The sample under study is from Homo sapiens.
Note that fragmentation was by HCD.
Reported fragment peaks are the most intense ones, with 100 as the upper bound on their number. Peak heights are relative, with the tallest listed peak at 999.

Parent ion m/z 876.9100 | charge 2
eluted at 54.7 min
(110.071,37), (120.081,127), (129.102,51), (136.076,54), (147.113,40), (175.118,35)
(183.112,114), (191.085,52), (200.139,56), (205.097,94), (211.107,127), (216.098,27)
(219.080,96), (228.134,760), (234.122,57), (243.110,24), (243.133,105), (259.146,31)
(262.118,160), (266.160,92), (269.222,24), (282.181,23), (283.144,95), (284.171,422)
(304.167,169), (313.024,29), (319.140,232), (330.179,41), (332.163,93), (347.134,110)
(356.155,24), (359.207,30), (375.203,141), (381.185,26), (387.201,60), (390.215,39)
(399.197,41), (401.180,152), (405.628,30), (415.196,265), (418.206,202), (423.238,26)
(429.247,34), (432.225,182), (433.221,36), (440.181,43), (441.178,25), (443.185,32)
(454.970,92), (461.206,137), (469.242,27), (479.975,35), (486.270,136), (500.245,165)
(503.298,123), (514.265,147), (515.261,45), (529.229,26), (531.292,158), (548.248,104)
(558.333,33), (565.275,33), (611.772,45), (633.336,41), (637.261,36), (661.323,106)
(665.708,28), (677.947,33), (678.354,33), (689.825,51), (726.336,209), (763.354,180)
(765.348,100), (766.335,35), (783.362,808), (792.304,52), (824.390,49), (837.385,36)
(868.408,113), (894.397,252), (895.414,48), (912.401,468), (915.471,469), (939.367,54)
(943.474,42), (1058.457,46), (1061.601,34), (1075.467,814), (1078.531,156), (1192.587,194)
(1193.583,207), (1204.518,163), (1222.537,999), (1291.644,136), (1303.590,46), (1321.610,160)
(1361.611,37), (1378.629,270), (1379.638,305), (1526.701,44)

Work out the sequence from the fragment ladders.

The 2+ precursor at m/z 876.9100 corresponds to a neutral mass of 1751.805 Da.

y-ion series, C-terminus onward, starting at 19.018 (water plus a proton):
y1 147.113: +128.095 = K
y2 284.171: +137.058 = H
y3 399.197: +115.026 = D
y4 500.245: +101.048 = T
y6 726.336: +226.091 = a gap, perhaps E + P
y7 783.362: +57.026 = G
y8 912.401: +129.039 = E
y9 1075.467: +163.066 = Y
y10 1222.537: +147.070 = F
y11 1321.610: +99.073 = V
y12 1378.629: +57.019 = G
Last y ion to MH+: 374.18 = unidentified residues

With a proton (1.007) as the starting point, the b ladder from the N-terminus reads:
b2 228.134: +227.127 = a gap, perhaps A + R, or L/I + N, or Q + V
b3 375.203: +147.069 = F
b4 432.225: +57.022 = G
b5 531.292: +99.067 = V
b6 678.354: +147.062 = F

The steps fix <gap 227.127>FGVFYEG<gap 226.091>TDHK, where a mass stands for residues that they leave open.

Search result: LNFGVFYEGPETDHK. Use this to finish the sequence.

LN weighs 227.127, for the gap of 227.127.
PE weighs 226.095, for the gap of 226.091.
Its calculated mass is 1751.816 Da, and the precursor gives 1751.805.

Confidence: 90%
Peak annotations:
- immonium H, 110.071
- immonium F, 120.081
- y1-H2O, 129.102
- immonium Y, 136.076
- y1, 147.113
- a2, 200.139
- FG internal, 205.097
- b2-NH3, 211.107
- b2, 228.134
- NF-CO internal, 234.122
- NF internal, 262.118
- y2-H2O, 266.160
- y2, 284.171
- FGV internal, 304.167
- NFG internal, 319.140
- b3, 375.203
- y3-H2O, 381.185
- y3, 399.197
- b4-NH3, 415.196
- NFGV internal, 418.206
- b4, 432.225
- FYE internal, 440.181
- y4, 500.245
- a5, 503.298
- b5-NH3, 514.265
- y9-H2O++, 529.229
- b5, 531.292
- y10++, 611.772
- b6-NH3, 661.323
- b6, 678.354
- y12++, 689.825
- y6, 726.336
- y13++, 763.354
- y7-H2O, 765.348
- y7-NH3, 766.335
- y7, 783.362
- b7-NH3, 824.390
- prec-NH3++, 868.408
- y8-H2O, 894.397
- y8, 912.401
- y9-NH3, 1058.457
- y9, 1075.467
- y10-H2O, 1204.518
- y10, 1222.537
- y11-H2O, 1303.590
- y11, 1321.610
- y12-NH3, 1361.611
- y12, 1378.629
- y12 iso1, 1379.638